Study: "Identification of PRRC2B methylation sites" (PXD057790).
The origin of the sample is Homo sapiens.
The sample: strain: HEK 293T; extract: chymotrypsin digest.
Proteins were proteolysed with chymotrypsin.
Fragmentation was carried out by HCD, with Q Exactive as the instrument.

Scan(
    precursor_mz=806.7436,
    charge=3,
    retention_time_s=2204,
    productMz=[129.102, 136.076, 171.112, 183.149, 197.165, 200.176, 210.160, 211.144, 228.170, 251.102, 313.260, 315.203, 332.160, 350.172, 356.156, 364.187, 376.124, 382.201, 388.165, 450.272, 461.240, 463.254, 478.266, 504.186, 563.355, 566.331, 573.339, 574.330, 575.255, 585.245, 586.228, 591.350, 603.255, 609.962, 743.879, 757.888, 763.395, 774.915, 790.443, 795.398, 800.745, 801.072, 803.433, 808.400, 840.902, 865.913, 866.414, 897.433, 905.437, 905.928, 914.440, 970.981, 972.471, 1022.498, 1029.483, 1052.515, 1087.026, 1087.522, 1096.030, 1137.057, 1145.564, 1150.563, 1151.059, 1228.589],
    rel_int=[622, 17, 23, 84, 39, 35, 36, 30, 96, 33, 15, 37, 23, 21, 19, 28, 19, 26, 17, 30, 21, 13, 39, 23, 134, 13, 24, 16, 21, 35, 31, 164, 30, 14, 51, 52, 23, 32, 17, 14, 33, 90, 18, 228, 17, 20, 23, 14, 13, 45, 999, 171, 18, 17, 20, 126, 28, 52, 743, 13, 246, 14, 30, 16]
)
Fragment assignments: y17++ = 914.440; y20++ = 1096.030; y21++ = 1145.564; y15++ = 808.400; y18++ = 970.981; b5+ = 591.350; a5+ = 563.355; y19++ = 1052.515; b2+ = 228.170; parent-NH3+++ = 801.072; y20-NH3++ = 1087.522; y14++ = 743.879; y17-NH3++ = 905.928; b4+ = 478.266; b3+ = 315.203; b2-H2O+ = 210.160; a2+ = 200.176; parent-H2O+++ = 800.745; internal-SY = 251.102; a4+ = 450.272; b2-NH3+ = 211.144; internal-SYI = 364.187; y20-H2O++ = 1087.026; y7++ = 382.201; b5-H2O+ = 573.339; internal-VSY-H2O = 332.160; y7+ = 763.395; y16++ 13C = 866.414; internal-VSY = 350.172; b4-NH3+ = 461.240; y10-NH3+ = 1029.483; y16++ = 865.913; b7+ = 803.433; y9-NH3+ = 972.471; imm Y = 136.076; y12-NH3+ = 1228.589; internal-VSYI = 463.254; y21-NH3++ = 1137.057; b17-NH3++ = 905.437
Suggested sequence: KVSYIPDEQIAQGPENGRRGGF
Confidence in the match: probable
Modifications: none
Formula: C105H164N32O34
Theoretical neutral mass: 2417.2088 Da
Error: +0.1 ppm
Matched intensity: 75%
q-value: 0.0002
Protein match: Insulin-like growth factor 2 mRNA-binding protein 1 (IGF2BP1, Q9NZI8)
Protein positions: 150-171
Neutral mass: 2417.209 Da